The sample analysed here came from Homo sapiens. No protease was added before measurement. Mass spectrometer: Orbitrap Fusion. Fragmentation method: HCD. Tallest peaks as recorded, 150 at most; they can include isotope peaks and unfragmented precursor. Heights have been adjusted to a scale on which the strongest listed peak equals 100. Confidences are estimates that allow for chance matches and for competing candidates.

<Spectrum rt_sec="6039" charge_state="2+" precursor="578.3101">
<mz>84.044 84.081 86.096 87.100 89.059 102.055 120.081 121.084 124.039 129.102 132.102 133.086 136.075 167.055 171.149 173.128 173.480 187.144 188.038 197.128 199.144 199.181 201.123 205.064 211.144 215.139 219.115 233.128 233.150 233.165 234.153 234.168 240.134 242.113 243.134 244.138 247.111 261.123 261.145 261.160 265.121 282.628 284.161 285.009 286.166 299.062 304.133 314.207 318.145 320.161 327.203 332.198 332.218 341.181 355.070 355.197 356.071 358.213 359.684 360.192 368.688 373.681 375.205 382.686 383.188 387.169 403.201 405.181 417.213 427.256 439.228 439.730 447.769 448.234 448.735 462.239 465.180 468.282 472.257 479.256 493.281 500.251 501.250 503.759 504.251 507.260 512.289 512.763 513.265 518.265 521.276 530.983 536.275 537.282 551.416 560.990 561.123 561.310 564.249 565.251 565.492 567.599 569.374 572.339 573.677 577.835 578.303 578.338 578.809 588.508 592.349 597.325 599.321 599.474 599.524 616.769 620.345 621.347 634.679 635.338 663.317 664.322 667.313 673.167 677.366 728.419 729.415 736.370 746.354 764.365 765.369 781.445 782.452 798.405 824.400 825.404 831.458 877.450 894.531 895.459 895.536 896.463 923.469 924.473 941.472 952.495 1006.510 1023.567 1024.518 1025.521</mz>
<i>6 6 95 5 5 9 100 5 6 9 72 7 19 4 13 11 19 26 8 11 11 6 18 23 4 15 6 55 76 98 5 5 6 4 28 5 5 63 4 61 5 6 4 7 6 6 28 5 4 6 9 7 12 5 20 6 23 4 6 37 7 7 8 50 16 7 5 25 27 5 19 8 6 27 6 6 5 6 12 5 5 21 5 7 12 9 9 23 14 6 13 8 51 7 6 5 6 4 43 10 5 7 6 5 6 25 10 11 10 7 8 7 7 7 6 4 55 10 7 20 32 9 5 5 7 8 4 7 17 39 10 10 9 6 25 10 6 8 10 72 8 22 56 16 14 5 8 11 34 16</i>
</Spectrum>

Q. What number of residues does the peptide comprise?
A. The peptide is 10 residues long.

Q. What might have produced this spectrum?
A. FLPYVGM(ox)VTI (99%)

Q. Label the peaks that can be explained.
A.
| m/z | ion |
|---|---|
| 132.10 | y1+ |
| 233.15 | y2+ |
| 332.22 | y3+ |
| 479.26 | y4+ |
| 536.28 | y5+ |
| 635.34 | y6+ |
| 798.41 | y7+ |
| 895.46 | y8+ |
| 261.16 | b2+ |
| 358.21 | b3+ |
| 521.28 | b4+ |
| 620.35 | b5+ |
| 677.37 | b6+ |
| 824.40 | b7+ |
| 923.47 | b8+ |
| 1024.52 | b9+ |
| 215.14 | y2-H2O+ |
| 314.21 | y3-H2O+ |
| 518.27 | y5-H2O+ |
| 831.46 | y8-CH4SO+ |
| 877.45 | y8-H2O+ |
| 1006.51 | b9-H2O+ |
| 233.17 | a2+ |
| 493.28 | a4+ |
| 592.35 | a5+ |
| 173.13 | int. VT-CO |
| 201.12 | int. VT |
| 205.06 | int. GM(ox) |
| 211.14 | int. LP |
| 219.12 | int. M(ox)V-CO |
| 233.13 | int. PY-CO |
| 247.11 | int. M(ox)V |
| 261.12 | int. PY |
| 304.13 | int. VGM(ox) |
| 320.16 | int. YVG |
| 360.19 | int. PYV |
| 403.20 | int. VGM(ox)V |
| 405.18 | int. GM(ox)VT |
| 417.21 | int. PYVG |
| 564.25 | int. PYVGM(ox) |
| 663.32 | int. PYVGM(ox)V |
| 86.10 | immonium L/I |
| 120.08 | immonium F |
| 136.08 | immonium Y |
| 87.10 | immonium L/I 13C |
| 121.08 | immonium F 13C |
| 234.15 | y2+ 13C |
| 234.17 | a2+ 13C |
| 537.28 | y5+ 13C |
| 565.25 | int. PYVGM(ox) 13C |
| 621.35 | b5+ 13C |
| 664.32 | int. PYVGM(ox)V 13C |
| 825.40 | b7+ 13C |
| 896.46 | y8+ 13C |
| 924.47 | b8+ 13C |
| 1025.52 | b9+ 13C |

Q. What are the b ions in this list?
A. b2, b3, b4, b5, b6, b7, b8 and b9.

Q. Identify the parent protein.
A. Signal peptidase complex catalytic subunit SEC11C (SEC11C, Q9BY50), residues 157 to 166.

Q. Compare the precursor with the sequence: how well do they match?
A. The theoretical m/z is 578.3096, which gives an error of +0.9 ppm.

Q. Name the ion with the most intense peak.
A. m/z 120.081 is identified as immonium F, representing the immonium ion of phenylalanine.